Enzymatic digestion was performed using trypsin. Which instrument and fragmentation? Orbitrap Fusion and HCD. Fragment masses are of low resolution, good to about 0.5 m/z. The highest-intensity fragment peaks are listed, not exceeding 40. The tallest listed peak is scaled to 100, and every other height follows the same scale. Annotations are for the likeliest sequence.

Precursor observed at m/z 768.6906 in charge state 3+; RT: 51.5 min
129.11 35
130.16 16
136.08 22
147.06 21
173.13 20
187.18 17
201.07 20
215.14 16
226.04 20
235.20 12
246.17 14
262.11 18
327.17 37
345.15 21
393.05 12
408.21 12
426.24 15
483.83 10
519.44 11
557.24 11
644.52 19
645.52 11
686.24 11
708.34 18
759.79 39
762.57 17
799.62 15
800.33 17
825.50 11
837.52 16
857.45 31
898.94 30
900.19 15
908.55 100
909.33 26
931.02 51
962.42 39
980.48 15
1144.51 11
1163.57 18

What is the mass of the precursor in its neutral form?
That works out to 2303.050 Da: (m/z − 1.00728) × 3.

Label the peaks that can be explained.
* 147.06 = y1
* 246.17 = y2
* 393.05 = y3
* 800.33 = y14^2
* 857.45 = y15^2
* 931.02 = y16^2
* 980.48 = y17^2
* 345.15 = b4
* 1163.57 = b12
* 708.34 = b14^2
* 825.50 = b16^2
* 129.11 = y1-H2O
* 226.04 = b3-H2O
* 327.17 = b4-H2O
* 426.24 = b5-H2O
* 136.08 = imm(Y)

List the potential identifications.
GSVTVFDSQGNAHDM(ox)SVYFVK (confidence 99%)

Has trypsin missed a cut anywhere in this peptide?
Count: 0.